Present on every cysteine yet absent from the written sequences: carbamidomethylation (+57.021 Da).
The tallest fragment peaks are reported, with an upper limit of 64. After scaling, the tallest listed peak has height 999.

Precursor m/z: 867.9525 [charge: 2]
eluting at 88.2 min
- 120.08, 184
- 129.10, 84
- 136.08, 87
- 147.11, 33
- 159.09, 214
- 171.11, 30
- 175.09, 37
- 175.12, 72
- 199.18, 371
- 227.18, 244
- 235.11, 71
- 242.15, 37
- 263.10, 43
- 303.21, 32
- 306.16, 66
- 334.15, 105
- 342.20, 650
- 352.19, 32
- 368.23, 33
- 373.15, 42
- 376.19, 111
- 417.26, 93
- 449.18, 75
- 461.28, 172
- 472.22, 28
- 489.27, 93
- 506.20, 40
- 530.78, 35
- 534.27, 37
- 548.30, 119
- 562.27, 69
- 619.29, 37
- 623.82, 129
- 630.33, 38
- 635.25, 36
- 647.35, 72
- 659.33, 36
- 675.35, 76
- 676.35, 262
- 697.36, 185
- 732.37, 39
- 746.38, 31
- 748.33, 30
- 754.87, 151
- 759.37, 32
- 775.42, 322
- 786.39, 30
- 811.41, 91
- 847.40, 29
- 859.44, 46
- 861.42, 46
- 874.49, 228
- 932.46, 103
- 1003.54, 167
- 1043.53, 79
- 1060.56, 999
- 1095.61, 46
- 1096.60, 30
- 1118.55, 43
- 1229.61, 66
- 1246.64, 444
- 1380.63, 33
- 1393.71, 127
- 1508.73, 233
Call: ILDFWGEVVQMNRK [99%]
Molecular formula: C79H123N21O21S
Calculated monoisotopic mass: 1733.8923 Da
Share of listed intensity explained: 88%
Bond coverage: 13 of 13
Protein: Patatin-like phospholipase family protein (MXAN_4295, Q1D4F3)
Taxon: Myxococcus xanthus
Order not shown by the fragments: none
Peak labels:
147.11 y1
303.21 y2
417.26 y3
548.30 y4
676.35 y5
775.42 y6
874.49 y7
1003.54 y8
1060.56 y9
530.78 y9++
1246.64 y10
623.82 y10++
1393.71 y11
697.36 y11++
1508.73 y12
754.87 y12++
811.41 y13++
227.18 b2
342.20 b3
489.27 b4
675.35 b5
732.37 b6
861.42 b7
129.10 y1-H2O
659.33 y5-NH3
1043.53 y9-NH3
1229.61 y10-NH3
786.39 b13-NH3++
199.18 a2
461.28 a4
859.44 parent-NH3++
235.11 internal-DF-CO
263.10 internal-DF
306.16 internal-FW-CO
334.15 internal-FW
373.15 internal-WGE
376.19 internal-LDF
449.18 internal-DFW
472.22 internal-WGEV
506.20 internal-DFWG
562.27 internal-LDFW
120.08 Imm-F
159.09 Imm-W

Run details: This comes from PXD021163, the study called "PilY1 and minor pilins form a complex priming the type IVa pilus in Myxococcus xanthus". Taxon: Myxococcus xanthus DK 1622. Sample details: strain: DK1622 derivative. The proteins had been digested by trypsin. For these measurements the instrument was Q Exactive.